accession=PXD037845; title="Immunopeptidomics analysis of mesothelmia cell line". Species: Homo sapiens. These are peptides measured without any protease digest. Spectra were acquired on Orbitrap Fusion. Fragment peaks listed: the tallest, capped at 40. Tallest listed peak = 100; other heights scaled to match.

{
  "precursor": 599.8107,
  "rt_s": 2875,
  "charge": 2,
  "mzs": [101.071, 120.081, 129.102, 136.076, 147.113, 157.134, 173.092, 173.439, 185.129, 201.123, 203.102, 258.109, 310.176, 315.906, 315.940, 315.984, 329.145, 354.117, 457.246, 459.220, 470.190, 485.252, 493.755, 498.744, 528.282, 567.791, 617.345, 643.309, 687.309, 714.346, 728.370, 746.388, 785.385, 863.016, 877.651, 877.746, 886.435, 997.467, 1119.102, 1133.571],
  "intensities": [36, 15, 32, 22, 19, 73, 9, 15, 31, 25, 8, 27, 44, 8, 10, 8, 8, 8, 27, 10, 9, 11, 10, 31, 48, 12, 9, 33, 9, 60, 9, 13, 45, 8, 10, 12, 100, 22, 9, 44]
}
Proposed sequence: ALQTAADAFYK
How sure: confident, 99%
Monoisotopic mass: 1197.6030 Da
Explained intensity: 73%
Bond coverage: 9 of 10
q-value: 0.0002
Neutral mass: 1197.607 Da
Residues whose order the peaks leave open: A1-L2
Explained peaks: y1 147.113, y2 310.176, y3 457.246, y4 528.282, y5 643.309, y6 714.346, y7 785.385, y8 886.435, b2 185.129, y1-H2O 129.102, y9-NH3 997.467, y9-H2O 2+ 498.744, a2 157.134, int(TA) 173.092, int(AAD) 258.109, int(AADA) 329.145, Q immonium 101.071, F immonium 120.081, Y immonium 136.076